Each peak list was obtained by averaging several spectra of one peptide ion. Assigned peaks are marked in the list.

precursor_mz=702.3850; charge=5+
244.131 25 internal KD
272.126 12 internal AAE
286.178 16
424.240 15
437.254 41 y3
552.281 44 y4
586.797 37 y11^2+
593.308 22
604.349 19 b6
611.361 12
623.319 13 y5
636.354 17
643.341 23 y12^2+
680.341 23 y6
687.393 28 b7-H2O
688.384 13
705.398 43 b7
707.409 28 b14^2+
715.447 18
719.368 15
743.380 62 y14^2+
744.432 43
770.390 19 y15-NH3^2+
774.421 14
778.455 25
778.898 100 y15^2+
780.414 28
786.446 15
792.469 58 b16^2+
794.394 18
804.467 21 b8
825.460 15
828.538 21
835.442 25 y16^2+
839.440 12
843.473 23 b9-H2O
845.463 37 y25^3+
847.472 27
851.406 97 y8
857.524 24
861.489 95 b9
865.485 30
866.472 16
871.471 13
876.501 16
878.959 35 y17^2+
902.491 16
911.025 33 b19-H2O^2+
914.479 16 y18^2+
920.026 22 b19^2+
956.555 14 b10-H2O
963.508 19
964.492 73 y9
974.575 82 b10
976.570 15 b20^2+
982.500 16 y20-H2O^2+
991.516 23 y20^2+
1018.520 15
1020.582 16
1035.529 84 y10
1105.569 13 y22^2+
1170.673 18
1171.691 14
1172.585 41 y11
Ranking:
1) KSFLGATVGLPVKDLGPASLAAELHAIGNGADYVR (0.99)
Modifications: none | Molecular formula: C158H255N43O47 | Monoisotopic mass: 3506.8886 Da | Order not shown by the fragments: K1-A6, P11-K13, A22-E23, G28-N29, Y33-R35

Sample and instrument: The sample was prepared from Escherichia coli. The experiment used HCD for fragmentation.